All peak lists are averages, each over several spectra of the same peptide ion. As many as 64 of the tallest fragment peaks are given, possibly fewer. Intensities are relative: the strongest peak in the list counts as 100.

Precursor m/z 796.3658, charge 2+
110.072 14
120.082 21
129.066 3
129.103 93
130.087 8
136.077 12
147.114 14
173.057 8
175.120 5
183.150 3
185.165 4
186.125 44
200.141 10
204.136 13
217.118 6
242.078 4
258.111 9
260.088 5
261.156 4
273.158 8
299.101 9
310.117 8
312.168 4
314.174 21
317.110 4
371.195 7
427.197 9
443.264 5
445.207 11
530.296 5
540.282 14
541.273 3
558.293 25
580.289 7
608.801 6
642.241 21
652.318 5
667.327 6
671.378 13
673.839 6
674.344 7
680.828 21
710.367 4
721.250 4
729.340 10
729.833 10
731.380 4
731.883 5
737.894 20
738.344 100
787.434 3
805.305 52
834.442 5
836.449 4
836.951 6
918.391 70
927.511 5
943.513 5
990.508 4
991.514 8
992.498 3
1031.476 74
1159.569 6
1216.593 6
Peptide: DGSGKLLYC[Carbamidomethyl]SFC[Carbamidomethyl]GK [secure, 99%]
Elemental formula: C68H106N18O22S2
Calculated mass: 1590.7170 Da
Explained intensity: 35%
Interpreted peaks: 120.082 F immonium; 129.103 y1-H2O; 130.087 y1-NH3; 136.077 Y immonium; 147.114 y1; 173.057 b2; 186.125 y2-H2O; 204.136 y2; 242.078 b3-H2O; 260.088 b3; 273.158 internal-SGK; 299.101 b4-H2O; 317.110 b4; 427.197 b5-H2O; 445.207 b5; 530.296 a6; 540.282 b6-H2O; 558.293 b6; 671.378 b7; 834.442 b8

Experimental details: The specimen is from Escherichia coli. Fragmentation was done with HCD.